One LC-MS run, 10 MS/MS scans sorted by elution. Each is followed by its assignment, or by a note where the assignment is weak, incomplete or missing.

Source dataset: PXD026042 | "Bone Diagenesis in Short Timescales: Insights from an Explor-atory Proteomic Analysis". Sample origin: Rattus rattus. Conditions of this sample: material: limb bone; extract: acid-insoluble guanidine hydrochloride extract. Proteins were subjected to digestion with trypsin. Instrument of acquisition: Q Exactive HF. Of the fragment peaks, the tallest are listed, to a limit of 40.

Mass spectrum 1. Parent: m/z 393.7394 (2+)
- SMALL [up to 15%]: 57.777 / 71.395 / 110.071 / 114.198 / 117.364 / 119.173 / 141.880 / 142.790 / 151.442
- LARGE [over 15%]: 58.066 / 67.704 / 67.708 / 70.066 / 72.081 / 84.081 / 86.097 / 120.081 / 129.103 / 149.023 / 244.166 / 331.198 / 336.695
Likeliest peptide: KDLVSPK
Confidence: very weak
Ion assignments: 70.066 is P immonium, 72.081 is V immonium, 84.081 is K-NH3 immonium, 86.097 is L/I immonium, 129.103 is y1-H2O, 244.166 is y2, 331.198 is y3

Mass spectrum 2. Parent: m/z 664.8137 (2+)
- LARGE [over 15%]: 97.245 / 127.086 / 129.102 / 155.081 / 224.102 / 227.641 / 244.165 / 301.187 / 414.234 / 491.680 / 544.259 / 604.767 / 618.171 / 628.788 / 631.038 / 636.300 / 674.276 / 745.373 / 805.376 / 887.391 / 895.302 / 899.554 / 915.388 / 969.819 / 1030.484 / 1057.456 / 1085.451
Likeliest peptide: no peptide assigned

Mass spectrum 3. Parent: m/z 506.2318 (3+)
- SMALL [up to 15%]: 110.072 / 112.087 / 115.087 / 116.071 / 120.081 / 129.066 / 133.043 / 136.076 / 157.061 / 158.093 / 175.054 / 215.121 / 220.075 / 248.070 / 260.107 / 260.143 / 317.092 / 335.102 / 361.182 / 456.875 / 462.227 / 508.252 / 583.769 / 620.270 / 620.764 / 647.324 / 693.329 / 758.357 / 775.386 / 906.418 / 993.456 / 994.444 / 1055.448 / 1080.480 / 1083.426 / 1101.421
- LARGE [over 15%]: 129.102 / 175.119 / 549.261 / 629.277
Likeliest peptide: MKC[Carbamidomethyl]SSMQRFGER
Confidence: very strong
Order not fixed by the main ion series: M6-R8, G10-E11
Ion assignments: 112.087 is R-NH3 immonium, 120.081 is F immonium, 133.043 is C(cam) immonium, 158.093 is y1-NH3, 175.119 is y1, 220.075 is int(C[Carbamidomethyl]S-CO), 248.070 is int(C[Carbamidomethyl]S), 260.107 is int(MQ), 260.143 is b2, 317.092 is int(C[Carbamidomethyl]SS-H2O), 335.102 is int(C[Carbamidomethyl]SS), 361.182 is y3, 462.227 is y7++, 508.252 is y4, 549.261 is y9++, 620.270 is y10-H2O++, 620.764 is y10-NH3++, 629.277 is y10++, 647.324 is y5-NH3, 693.329 is y11++, 775.386 is y6-NH3, 906.418 is y7-NH3, 993.456 is y8-NH3, 1080.480 is y9-NH3

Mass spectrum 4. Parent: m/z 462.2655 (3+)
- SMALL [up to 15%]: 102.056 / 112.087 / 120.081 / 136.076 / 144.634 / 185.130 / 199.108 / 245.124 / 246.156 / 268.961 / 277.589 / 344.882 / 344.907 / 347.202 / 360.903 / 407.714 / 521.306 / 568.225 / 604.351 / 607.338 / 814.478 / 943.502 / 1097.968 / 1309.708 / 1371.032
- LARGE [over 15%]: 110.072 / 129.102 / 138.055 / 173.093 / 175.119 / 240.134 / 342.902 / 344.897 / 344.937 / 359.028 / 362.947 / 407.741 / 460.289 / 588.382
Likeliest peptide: EKIAEPEKLTAR
Confidence: very strong
Order not fixed by the main ion series: E1-E5, P6-E7
Ion assignments: 102.056 is a1, 112.087 is R-NH3 immonium, 175.119 is y1, 240.134 is b2-H2O, 246.156 is y2, 347.202 is y3, 407.741 is y7++, 460.289 is y4, 588.382 is y5, 814.478 is y7

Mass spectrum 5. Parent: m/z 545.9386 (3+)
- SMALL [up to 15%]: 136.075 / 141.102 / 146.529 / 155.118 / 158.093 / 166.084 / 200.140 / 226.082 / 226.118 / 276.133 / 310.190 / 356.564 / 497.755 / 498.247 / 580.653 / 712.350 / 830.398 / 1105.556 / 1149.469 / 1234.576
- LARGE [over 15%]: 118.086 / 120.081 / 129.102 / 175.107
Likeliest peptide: no peptide assigned

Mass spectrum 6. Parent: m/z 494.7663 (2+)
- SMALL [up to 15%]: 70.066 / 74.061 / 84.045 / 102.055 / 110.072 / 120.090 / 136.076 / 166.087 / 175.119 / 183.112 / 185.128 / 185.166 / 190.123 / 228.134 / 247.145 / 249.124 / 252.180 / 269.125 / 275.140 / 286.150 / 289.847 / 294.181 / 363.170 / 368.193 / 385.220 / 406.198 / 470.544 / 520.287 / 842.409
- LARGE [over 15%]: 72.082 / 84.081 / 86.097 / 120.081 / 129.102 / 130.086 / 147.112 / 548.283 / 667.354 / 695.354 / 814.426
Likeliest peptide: ERVYFFK
Confidence: moderate
Ion assignments: 72.082 is V immonium, 84.045 is E-H2O immonium, 84.081 is K-NH3 immonium, 102.055 is a1, 120.081 is F immonium, 129.102 is y1-H2O, 130.086 is y1-NH3, 136.076 is Y immonium, 147.112 is y1, 269.125 is b2-NH3, 286.150 is b2, 294.181 is y2, 368.193 is b3-NH3, 385.220 is b3, 520.287 is a4, 548.283 is b4, 667.354 is a5, 695.354 is b5, 814.426 is a6, 842.409 is b6

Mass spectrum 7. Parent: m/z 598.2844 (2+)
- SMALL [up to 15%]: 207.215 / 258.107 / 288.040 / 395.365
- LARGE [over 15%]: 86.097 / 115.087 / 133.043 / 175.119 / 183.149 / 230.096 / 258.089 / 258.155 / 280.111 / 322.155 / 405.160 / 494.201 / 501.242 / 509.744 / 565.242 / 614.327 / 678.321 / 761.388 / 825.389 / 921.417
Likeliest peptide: IPC[Carbamidomethyl]FLAGDM[Oxidation]R
Confidence: strong
Order not fixed by the main ion series: I1-C3, G7-D8
Ion assignments: 86.097 is L/I immonium, 133.043 is C(cam) immonium, 175.119 is y1, 183.149 is a2, 258.155 is y2-CH4SO, 322.155 is y2, 405.160 is int(PC[Carbamidomethyl]F), 494.201 is y4, 501.242 is y5-CH4SO, 565.242 is y5, 614.327 is y6-CH4SO, 678.321 is y6, 761.388 is y7-CH4SO, 825.389 is y7, 921.417 is y8-CH4SO

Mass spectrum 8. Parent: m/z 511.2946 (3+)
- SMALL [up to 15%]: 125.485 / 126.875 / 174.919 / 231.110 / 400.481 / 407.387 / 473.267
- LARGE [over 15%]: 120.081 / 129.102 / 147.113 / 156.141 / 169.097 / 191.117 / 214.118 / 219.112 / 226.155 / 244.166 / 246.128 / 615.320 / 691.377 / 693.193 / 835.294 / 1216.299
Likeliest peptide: VNLKC[Carbamidomethyl]LLAFTQPK
Confidence: strong
Order not fixed by the main ion series: V1-N2, L3-C5, A8-F9, T10-Q11
Ion assignments: 120.081 is F immonium, 129.102 is y1-H2O, 147.113 is y1, 191.117 is int(AF-CO), 214.118 is b2, 219.112 is int(AF), 226.155 is y2-H2O, 244.166 is y2, 473.267 is y4, 615.320 is b5, 691.377 is y6

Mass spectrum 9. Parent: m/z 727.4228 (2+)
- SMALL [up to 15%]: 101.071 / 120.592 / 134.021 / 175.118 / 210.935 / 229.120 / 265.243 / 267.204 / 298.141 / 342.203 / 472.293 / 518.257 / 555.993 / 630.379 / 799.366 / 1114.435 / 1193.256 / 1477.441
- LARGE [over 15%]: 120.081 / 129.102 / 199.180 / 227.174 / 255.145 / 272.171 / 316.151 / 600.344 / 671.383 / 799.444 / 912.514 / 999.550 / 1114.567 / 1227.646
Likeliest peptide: LLLLVKDNGESPR
Confidence: weak
Ion assignments: 175.118 is y1, 199.180 is a2, 227.174 is b2, 255.145 is y2-NH3, 272.171 is y2, 1114.567 is y10, 1227.646 is y11

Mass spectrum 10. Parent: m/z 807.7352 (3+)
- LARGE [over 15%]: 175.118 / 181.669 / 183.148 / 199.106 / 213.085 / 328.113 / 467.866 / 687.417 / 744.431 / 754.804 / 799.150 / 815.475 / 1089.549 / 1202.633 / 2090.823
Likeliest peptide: EKPDDPLNYFIGGC[Carbamidomethyl]AGGLTLGAR
Confidence: strong
Order not fixed by the main ion series: E1-F10, G12-C14, G17-A22
Ion assignments: 175.118 is y1, 328.113 is int(PDD), 687.417 is y7, 744.431 is y8, 815.475 is y9, 1089.549 is y12, 1202.633 is y13